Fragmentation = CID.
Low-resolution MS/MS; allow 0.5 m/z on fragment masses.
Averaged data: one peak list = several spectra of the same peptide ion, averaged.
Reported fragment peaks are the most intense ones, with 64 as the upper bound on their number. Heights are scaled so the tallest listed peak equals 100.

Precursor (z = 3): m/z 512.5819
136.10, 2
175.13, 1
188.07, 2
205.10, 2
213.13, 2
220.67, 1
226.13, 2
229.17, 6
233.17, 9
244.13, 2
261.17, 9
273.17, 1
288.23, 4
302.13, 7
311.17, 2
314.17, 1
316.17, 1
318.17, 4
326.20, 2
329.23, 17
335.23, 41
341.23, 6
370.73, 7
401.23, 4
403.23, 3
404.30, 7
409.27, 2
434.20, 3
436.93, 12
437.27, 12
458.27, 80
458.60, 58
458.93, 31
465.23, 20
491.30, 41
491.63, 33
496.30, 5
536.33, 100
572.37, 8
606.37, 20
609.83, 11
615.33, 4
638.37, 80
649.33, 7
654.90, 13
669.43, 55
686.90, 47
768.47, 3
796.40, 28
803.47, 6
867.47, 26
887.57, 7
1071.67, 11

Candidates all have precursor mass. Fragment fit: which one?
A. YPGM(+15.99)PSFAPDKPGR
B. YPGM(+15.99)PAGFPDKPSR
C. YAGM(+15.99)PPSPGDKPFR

A, sequence YPGM(+15.99)PSFAPDKPGR. Compare the matched b and y ions: 19 for A, 11 for B and 3 for C.

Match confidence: 0.99
Fragment annotation:
y1	175.13
y4++	229.17
a2	233.17
b2	261.17
b3	318.17
y3	329.23
y6++	335.23
y7++	370.73
b8++	434.20
a4	437.27
y13+++	458.27
b4	465.23
y10++	536.33
y5	572.37
y11++	609.83
y12++	638.37
b6	649.33
y6	669.43
y13++	686.90
b7	796.40
b8	867.47
y8	887.57
y10	1071.67